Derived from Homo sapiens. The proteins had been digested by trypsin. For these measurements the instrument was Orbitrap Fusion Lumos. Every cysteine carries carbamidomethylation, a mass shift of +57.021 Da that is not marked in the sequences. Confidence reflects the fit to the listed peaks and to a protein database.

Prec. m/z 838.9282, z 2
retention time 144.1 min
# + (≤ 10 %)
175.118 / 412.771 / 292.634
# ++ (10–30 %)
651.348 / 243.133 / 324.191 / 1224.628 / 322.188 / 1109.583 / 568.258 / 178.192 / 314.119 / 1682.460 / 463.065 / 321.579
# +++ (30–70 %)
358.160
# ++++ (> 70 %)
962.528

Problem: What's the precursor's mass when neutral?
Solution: Subtract 1.00728 from the m/z and multiply the result by 2: 1675.842 Da.

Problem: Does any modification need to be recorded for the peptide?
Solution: Yes. Reportable: cyclisation to pyroglutamate on the N-terminus.

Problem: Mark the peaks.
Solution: 175.118: y1, 243.133: internal-LE, 322.188: y2, 324.191: b3, 358.160: internal-LED, 568.258: b5, 651.348: y5, 962.528: y8, 1109.583: y9, 1224.628: y10

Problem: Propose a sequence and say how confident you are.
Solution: (-17.03)-QVLEDFPTISLEFR
Match confidence: 99%

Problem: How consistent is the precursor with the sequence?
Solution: Since the calculated m/z is 838.9301, the error works out to -2.3 ppm.

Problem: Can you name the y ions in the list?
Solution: y1, y2, y5, y8, y9 and y10.